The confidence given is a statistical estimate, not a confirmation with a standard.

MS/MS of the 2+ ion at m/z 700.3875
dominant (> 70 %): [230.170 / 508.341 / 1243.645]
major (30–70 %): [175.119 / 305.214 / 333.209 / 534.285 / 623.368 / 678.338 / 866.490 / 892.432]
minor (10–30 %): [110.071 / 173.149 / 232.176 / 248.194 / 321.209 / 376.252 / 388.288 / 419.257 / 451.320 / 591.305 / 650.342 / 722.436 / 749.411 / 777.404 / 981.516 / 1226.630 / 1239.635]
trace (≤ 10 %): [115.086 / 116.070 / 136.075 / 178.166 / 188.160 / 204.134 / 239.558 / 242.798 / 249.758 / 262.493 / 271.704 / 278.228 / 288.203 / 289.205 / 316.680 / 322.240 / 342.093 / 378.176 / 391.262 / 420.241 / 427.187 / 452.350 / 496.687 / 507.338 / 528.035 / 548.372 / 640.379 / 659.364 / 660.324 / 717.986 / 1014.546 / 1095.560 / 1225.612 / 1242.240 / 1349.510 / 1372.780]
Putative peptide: (+304.21)-NDGSVN(+0.98)GK(+304.21)
Probability correct: 0.99
PTMs: a TMTpro tag on the N-terminus, deamidation on N6 and a TMTpro tag on K8; Precursor mass error: +0.3 ppm; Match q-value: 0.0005; From protein: Tubulin-folding cofactor B (Tbcb, Q9D1E6); Stretches of unproven order: none
Annotated peaks:
305.214 intact tag
391.262 a1
419.257 b1
451.320 y1
508.341 y2
534.285 b2
591.305 b3
623.368 y3
650.342 a4
660.324 b4-H2O
678.338 b4
722.436 y4
749.411 a5
777.404 b5
866.490 y6
892.432 b6
981.516 y7

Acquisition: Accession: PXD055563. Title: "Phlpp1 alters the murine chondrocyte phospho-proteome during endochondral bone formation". This one is from Mus musculus. Experimental condition: material: chondrocytes; extract: total protein (unenriched); fraction: 07. The proteins were cleaved with trypsin. Mass spectrometer used: Orbitrap Fusion Lumos.